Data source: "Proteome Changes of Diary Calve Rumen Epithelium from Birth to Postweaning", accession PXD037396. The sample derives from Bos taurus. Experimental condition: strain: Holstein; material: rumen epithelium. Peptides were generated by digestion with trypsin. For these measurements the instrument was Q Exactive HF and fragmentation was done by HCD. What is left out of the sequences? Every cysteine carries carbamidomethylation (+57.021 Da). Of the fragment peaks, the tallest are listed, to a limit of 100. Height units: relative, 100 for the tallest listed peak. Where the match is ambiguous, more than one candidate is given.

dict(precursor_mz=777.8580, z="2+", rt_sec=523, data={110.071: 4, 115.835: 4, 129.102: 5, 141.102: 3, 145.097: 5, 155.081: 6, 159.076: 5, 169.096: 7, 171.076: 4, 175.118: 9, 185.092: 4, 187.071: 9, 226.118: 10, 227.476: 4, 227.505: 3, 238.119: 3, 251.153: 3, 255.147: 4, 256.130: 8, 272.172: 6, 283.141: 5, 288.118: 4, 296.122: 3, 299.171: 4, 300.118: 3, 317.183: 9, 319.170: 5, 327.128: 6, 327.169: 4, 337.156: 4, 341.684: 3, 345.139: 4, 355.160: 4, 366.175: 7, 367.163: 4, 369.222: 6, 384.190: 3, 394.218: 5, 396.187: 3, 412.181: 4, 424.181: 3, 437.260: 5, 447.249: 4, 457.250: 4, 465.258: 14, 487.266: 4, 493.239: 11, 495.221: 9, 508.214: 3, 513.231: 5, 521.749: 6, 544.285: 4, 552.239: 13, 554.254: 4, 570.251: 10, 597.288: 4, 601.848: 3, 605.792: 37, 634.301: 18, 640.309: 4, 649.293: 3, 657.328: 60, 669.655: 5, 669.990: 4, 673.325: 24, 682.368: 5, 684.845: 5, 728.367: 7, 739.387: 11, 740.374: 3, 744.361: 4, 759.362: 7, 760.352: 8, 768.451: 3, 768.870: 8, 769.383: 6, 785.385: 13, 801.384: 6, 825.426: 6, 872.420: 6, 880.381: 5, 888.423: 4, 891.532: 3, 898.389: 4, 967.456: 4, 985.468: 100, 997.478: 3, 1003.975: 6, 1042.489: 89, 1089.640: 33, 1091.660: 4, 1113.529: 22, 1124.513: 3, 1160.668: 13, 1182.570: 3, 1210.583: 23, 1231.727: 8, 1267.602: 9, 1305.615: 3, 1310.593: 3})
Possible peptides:
1) GETGPAGP(+15.99)SGAP(+15.99)GPAGSR	more likely than not
Explained peaks:
internal-PA-CO: 141.102
internal-GP: 155.081
a2: 159.076
internal-PA: 169.096
internal-GP(+15.99): 171.076
y1: 175.118
internal-AP(+15.99): 185.092
b2: 187.071
internal-GPA: 226.118
internal-TGP-H2O: 238.119
internal-TGP: 256.130
internal-GPAG: 283.141
b3: 288.118
y3: 319.170
b4-H2O: 327.128
b4: 345.139
y9-H2O 2+: 384.190
internal-P(+15.99)GPAG: 396.187
b5-H2O: 424.181
y5: 487.266
y11 2+: 493.239
b6-H2O: 495.221
b6: 513.231
y12 2+: 521.749
y6: 544.285
b7-H2O: 552.239
b7: 570.251
y14-NH3 2+: 597.288
y14 2+: 605.792
y15 2+: 634.301
y7-NH3: 640.309
y7: 657.328
y8: 728.367
y9: 785.385
y10: 872.420
b11-H2O: 880.381
b11: 898.389
y11-H2O: 967.456
y11: 985.468
y12: 1042.489
y13: 1113.529
y14: 1210.583
y15: 1267.602